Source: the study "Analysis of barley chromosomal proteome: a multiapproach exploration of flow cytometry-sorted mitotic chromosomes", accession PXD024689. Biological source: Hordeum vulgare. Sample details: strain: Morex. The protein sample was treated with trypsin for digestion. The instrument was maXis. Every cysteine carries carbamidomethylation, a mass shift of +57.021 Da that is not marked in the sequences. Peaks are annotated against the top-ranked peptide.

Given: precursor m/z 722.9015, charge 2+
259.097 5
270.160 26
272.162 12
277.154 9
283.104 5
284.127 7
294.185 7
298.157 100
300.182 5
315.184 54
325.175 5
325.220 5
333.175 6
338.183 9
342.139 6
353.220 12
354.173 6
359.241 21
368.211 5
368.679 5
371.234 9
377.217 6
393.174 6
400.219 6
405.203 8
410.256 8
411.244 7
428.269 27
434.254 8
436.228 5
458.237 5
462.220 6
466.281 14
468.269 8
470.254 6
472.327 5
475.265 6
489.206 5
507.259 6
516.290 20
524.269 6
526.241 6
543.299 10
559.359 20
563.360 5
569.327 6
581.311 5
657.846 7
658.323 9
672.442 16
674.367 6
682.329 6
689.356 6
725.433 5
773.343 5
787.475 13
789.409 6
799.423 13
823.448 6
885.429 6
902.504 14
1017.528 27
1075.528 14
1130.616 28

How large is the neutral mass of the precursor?
1443.788 Da, obtained as 2 × (m/z − 1.00728).

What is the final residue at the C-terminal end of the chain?
R = arginine.

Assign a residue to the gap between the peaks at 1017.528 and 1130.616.
Between the peaks lies a gap of 113.088, matching leucine or isoleucine (L/I), for which the residue mass is 113.084.

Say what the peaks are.
y3 +IAR at 359.241; y4 +I at 472.327; y5 +S at 559.359; y6 +I at 672.442; y7 +D at 787.475; y8 +D at 902.504; y9 +D at 1017.528; y10 +L at 1130.616; b2 +WK at 315.184; b3 +L at 428.269; b4 +D at 543.299; b5 +D at 658.323; b6 +D at 773.343; b2-NH3 at 298.157; b3-H2O at 410.256; b3-NH3 at 411.244

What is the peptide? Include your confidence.
WKLDDDISIIAR (99%)